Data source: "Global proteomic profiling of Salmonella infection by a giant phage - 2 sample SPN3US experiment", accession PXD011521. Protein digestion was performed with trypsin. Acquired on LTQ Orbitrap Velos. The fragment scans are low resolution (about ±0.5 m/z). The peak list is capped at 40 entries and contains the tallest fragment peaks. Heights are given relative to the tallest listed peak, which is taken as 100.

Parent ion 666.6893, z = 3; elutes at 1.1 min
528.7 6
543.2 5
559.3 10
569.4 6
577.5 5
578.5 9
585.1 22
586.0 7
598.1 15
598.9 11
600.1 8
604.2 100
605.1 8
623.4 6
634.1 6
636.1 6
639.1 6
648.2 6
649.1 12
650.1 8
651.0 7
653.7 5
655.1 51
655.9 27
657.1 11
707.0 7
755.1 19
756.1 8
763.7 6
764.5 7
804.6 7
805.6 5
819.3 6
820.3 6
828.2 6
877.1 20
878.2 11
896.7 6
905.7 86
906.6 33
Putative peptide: GMGPENTLILID[+14.0157]GKPVSSR (45%); or GMGPENTLILIDGK[+14.0157]PVSSR (25%); or GMGPENTLILIDGKPVSSR[+14.0157] (10%)
Measured neutral mass: 1997.046 Da
Annotation under the best match:
mz,ion
585.1,y16 3+
604.2,y17 3+
707.0,y13 2+
755.1,y14-H2O 2+
877.1,y16 2+
905.7,y17 2+